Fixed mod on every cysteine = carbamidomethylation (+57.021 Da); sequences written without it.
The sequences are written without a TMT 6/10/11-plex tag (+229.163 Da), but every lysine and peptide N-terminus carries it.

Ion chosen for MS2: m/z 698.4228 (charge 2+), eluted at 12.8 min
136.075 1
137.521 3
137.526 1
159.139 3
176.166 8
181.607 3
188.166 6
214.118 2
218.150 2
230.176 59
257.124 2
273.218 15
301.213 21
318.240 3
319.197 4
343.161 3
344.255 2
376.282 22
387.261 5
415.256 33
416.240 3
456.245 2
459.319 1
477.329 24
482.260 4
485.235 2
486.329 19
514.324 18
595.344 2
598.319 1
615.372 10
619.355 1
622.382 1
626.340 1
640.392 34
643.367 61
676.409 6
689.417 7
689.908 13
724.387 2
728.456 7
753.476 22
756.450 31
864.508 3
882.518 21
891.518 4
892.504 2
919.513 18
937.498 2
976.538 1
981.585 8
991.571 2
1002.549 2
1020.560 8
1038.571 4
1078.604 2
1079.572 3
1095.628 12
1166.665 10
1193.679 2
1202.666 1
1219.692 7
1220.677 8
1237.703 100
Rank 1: ANVEIYTK 0.99
Molecular formula: C58[13C]8H108N12[15N]2O18; Theoretical neutral mass: 1394.8175 Da; Mass error: +9.7 ppm; Intensity explained: 63%; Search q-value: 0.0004; Protein match: Glutaredoxin 3 (grxC, P0AC64); Location: 2-9; Order not fixed by the main ion series: none
Explained peaks: 643.367 = b4, 640.392 = y3, 415.256 = b2, 756.450 = b5, 477.329 = y2, 376.282 = y1, 753.476 = y4, 301.213 = b1, 882.518 = y5, 486.329 = a3, 919.513 = b6, 514.324 = b3, 273.218 = a1, 689.908 = p-NH3²⁺, 1095.628 = y7, 615.372 = a4, 1020.560 = b7, 981.585 = y6, 689.417 = p-H2O²⁺, 728.456 = a5, 387.261 = a2, 891.518 = a6, 343.161 = internal NVE, 864.508 = y5-H2O, 214.118 = internal NV, 1078.604 = y7-NH3, 1002.549 = b7-H2O, 456.245 = internal NVEI, 626.340 = b4-NH3, 622.382 = y3-H2O, 136.075 = imm. Y, 459.319 = y2-H2O

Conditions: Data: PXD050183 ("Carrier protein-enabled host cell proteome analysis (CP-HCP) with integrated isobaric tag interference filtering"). Source organism: Escherichia coli. Recorded for this sample: strain: DH5-alpha; material: cell lysate digest; medium: LB broth. Cleaved with trypsin. The instrument in this experiment was Orbitrap Fusion; ions were fragmented by HCD.